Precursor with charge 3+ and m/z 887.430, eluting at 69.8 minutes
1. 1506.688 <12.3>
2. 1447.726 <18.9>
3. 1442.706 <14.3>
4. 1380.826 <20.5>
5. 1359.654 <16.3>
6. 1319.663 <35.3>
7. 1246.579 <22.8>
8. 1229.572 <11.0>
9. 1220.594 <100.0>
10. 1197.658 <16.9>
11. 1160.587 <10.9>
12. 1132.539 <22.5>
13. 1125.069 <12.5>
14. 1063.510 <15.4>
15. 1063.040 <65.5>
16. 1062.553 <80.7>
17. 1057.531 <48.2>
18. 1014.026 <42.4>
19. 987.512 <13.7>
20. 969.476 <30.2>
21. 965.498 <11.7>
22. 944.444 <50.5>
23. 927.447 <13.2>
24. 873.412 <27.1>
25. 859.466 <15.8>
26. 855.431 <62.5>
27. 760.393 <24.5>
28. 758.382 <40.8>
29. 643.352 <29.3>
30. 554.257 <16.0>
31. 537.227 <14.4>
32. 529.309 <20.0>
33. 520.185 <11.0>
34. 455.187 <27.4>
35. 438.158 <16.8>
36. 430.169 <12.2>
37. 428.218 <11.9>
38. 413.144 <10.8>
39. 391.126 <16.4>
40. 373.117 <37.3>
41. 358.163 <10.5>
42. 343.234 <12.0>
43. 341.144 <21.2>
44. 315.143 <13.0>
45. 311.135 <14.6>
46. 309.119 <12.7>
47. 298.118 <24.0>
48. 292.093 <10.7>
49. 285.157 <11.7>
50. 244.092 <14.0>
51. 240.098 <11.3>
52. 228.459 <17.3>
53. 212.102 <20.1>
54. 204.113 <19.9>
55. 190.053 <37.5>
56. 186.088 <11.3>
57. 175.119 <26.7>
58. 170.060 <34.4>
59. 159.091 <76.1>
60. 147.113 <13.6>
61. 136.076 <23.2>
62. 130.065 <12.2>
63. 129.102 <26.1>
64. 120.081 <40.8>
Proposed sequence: WQDLEVGQVVM[Oxidation]LNYNPDNPKER - firm
Modified residues: oxidation on M11; Molecular formula: C116H178N32O38S; Backbone bonds with an ion: 12 of 21; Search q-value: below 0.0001; Species: Homo sapiens; Neutral mass: 2659.268 Da; Order taken from the database: W1-Q2, L4-V10, P19-E21
Annotated peaks: 175.119 is y1, 529.309 is y4, 643.352 is y5, 758.382 is y6, 855.431 is y7, 428.218 is y7 2+, 969.476 is y8, 1132.539 is y9, 1246.579 is y10, 1359.654 is y11, 1506.688 is y12, 315.143 is b2, 430.169 is b3, 1229.572 is y10-NH3, 1442.706 is y12-CH4SO, 298.118 is b2-NH3, 413.144 is b3-NH3, 285.157 is internal-VGQ, 358.163 is internal-DLE, 136.076 is Y immonium, 159.091 is W immonium

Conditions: In terms of species, the sample is from Homo sapiens. Sample details: strain: HEK-293T; material: nuclear extract; extract: mNeonGreen-Trap immunoprecipitation. The peptides result from digestion with trypsin. MS instrument: Orbitrap Exploris 480 | fragmentation: HCD.